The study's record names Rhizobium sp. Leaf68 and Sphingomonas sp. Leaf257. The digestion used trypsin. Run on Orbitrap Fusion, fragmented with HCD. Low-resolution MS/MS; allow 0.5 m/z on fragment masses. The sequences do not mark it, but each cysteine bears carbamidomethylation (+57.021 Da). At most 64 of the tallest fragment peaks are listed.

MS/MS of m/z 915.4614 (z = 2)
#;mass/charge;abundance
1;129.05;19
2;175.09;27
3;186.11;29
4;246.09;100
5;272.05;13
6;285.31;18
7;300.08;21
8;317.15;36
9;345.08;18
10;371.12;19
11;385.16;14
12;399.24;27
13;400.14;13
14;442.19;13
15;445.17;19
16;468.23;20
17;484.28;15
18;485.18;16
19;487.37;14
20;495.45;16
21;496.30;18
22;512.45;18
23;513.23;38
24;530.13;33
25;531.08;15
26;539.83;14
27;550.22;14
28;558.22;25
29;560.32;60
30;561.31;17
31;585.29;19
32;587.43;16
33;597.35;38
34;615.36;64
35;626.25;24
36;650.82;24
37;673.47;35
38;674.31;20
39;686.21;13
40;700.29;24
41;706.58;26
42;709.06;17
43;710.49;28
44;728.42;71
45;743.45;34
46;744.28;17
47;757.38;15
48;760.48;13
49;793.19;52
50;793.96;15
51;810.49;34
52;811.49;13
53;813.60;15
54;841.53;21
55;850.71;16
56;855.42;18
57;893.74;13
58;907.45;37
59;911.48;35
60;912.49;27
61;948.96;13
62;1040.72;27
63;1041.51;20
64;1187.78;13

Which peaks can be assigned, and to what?
* 175.09 = y1
* 246.09 = b2 or y2
* 317.15 = y3 or a3
* 345.08 = b3
* 385.16 = b4-NH3
* 485.18 = y4-H2O
* 513.23 = b5-NH3
* 530.13 = b5
* 531.08 = b5 M+1
* 560.32 = y5
* 561.31 = y5 M+1
* 615.36 = a6
* 626.25 = b6-NH3
* 650.82 = y11++
* 673.47 = y6
* 674.31 = y6 M+1
* 743.45 = y13++
* 757.38 = b13++
* 793.19 = y14++ or b14++
* 810.49 = y7
* 811.49 = y7 M+1
* 911.48 = y8

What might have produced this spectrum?
MNVGQIFETHLGWAAR
ID confidence: firm
Lower-ranked matches: none

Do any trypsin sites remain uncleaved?
None present.

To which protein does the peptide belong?
DNA-directed RNA polymerase subunit beta (rpoB, A0ABU5LLR7, Sphingomonas sanguinis), residues 1138 to 1153; it is shared, with other genes numbering 1.

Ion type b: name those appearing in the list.
b3, b5 and b13.

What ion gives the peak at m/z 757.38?
What appears at m/z 757.38 is b13++, namely the first 13 residues (MNVGQIFETHLGW), charge 2+.